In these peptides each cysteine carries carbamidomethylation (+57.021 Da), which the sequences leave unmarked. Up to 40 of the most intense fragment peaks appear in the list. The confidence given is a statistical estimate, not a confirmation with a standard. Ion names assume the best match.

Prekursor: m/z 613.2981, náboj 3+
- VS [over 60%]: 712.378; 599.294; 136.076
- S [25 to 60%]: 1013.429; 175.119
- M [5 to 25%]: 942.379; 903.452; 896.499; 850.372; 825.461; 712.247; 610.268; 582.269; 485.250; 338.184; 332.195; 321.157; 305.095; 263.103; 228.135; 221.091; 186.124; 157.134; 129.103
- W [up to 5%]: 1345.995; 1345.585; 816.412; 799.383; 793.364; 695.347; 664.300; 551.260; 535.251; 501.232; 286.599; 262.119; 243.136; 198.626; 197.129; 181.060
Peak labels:
175.119 → y1 +R
338.184 → y2 +Y
485.250 → y3 +F
599.294 → y4 +N
712.378 → y5 +L
825.461 → y6 +I
896.499 → y7 +A
221.091 → b2 +YG
535.251 → b5 +GKE
664.300 → b6 +E
942.379 → b8 +YD
1013.429 → b9 +A
321.157 → y2-NH3
582.269 → y4-NH3
695.347 → y5-NH3
186.124 → internal GK
228.135 → internal LN
262.119 → internal NF
136.076 → imm(Y)
Match: YGGKEEYDAILNFYR (very high, 99%)
Molecular formula: C85H120N20O26 | Neutral mass: 1836.872 Da

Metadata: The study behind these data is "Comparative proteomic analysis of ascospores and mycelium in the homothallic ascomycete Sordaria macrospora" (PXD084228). The sample derives from Sordaria macrospora. Digestion: trypsin. Instrument = Q Exactive HF; fragmentation = HCD.